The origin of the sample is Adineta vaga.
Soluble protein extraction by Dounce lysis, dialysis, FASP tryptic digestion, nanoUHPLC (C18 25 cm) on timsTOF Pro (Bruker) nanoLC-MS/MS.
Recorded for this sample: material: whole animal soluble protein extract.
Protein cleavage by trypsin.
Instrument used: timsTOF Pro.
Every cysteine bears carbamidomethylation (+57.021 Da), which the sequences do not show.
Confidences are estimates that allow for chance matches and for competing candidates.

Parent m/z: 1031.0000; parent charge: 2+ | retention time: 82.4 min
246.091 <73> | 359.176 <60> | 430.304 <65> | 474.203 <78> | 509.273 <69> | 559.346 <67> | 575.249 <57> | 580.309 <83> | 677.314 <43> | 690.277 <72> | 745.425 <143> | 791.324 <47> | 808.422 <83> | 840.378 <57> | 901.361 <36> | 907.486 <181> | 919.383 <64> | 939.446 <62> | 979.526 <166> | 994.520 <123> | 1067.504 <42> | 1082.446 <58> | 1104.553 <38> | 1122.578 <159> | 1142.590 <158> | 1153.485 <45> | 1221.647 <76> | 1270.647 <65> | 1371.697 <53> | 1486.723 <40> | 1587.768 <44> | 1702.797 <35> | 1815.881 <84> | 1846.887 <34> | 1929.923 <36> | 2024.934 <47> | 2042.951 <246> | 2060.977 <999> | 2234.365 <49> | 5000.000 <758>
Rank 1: MNIDTDTQYAYWEGILK (very likely, 90%)
PTMs: none; Monoisotopic mass: 2059.9561 Da; Share of listed intensity explained: 53%; Bonds covered: 13 of 16; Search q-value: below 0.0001; Order taken from the database: G14-K17
Peak assignments:
  246.091 b_2
  359.176 b_3
  430.304 y_4
  474.203 b_4
  559.346 y_5
  575.249 b_5
  690.277 b_6
  745.425 y_6
  791.324 b_7
  919.383 b_8
  979.526 y_8
  1082.446 b_9
  1142.590 y_9
  1153.485 b_10
  1270.647 y_10
  1371.697 y_11
  1486.723 y_12
  1587.768 y_13
  1702.797 y_14
  1815.881 y_15
  1929.923 y_16
  2060.977 precursor